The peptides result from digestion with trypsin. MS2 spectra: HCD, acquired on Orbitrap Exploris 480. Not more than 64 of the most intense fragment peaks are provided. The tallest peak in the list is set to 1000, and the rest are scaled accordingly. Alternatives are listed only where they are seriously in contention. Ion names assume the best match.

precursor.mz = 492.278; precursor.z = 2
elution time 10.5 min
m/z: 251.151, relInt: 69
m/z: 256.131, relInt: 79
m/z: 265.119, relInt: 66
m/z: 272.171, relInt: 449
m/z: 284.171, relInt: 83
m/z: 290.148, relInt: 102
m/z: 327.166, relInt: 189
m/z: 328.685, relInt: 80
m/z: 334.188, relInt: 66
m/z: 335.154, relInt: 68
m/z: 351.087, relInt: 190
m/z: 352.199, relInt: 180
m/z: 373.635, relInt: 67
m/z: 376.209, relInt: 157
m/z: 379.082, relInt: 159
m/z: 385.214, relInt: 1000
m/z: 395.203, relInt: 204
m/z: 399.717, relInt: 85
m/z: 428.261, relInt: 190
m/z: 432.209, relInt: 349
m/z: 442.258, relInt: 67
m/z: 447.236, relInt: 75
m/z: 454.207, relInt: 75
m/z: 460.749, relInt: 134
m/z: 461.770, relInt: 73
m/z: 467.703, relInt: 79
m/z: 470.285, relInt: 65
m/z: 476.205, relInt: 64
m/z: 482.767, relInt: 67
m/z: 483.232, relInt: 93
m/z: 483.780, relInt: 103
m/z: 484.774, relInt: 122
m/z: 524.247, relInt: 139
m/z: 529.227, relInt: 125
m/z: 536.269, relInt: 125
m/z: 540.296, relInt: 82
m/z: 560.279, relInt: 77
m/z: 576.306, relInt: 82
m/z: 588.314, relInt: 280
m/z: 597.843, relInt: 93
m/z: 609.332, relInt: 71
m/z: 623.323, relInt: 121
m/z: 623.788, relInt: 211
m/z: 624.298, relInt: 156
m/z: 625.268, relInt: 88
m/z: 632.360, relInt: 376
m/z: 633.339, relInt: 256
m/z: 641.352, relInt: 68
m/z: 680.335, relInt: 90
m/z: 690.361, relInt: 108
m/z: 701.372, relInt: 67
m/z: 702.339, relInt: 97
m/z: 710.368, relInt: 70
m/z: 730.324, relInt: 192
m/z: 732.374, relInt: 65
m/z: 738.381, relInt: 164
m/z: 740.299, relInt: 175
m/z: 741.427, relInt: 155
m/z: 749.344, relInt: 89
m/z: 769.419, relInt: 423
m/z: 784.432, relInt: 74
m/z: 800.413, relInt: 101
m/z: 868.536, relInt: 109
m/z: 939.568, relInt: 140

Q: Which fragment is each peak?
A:
  632.36 y6
  769.42 y7 +H
  385.21 y7++
  352.20 b3 +TIH
  609.33 b6 +SAV
  738.38 b7 +E
  376.21 y7-H2O++
  334.19 b3-H2O
  395.20 int(HSAV)

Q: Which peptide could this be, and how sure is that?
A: TIHSAVEVK
Confidence: 0.95

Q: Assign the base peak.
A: m/z 385.214 = y7++; the last 7 residues (HSAVEVK), charge 2+.